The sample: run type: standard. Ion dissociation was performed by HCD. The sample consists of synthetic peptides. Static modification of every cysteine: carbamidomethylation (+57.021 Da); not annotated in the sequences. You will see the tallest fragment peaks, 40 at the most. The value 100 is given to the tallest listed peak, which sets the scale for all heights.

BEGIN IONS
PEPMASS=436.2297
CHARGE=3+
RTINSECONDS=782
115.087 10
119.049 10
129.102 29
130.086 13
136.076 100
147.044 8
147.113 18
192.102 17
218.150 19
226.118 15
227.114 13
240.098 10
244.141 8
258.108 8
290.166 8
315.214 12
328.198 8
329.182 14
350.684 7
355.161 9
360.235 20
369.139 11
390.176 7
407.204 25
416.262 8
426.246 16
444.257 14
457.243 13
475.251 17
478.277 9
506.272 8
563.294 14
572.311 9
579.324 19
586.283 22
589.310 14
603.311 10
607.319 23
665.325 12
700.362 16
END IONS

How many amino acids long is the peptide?
Residue count: 11.

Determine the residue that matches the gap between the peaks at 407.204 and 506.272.
Taking the difference yields 99.068, in agreement with valine (V), residue mass 99.068.

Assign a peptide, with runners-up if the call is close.
YSRVTPQEQAK - very high

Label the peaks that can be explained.
129.102 = y1-H2O, 130.086 = y1-NH3, 136.076 = imm(Y), 147.113 = y1, 218.150 = y2, 226.118 = int PQ, 240.098 = int QE-H2O, 244.141 = int SR, 258.108 = int QE, 328.198 = y3-H2O, 329.182 = y3-NH3, 350.684 = y6²⁺, 355.161 = int PQE, 390.176 = b3-NH3, 407.204 = b3, 444.257 = int SRVT, 457.243 = y4-H2O, 475.251 = y4, 478.277 = a4, 506.272 = b4, 572.311 = y10²⁺, 579.324 = a5, 586.283 = y5-NH3, 589.310 = b5-H2O, 603.311 = y5, 607.319 = b5, 700.362 = y6

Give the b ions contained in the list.
b3, b4 and b5.

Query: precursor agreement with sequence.
From the calculated m/z, 436.2298, an error of -0.3 ppm follows.

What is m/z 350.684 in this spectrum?
The peak at m/z 350.684 is assigned to y6²⁺, which represents the last 6 residues (PQEQAK), charge 2+.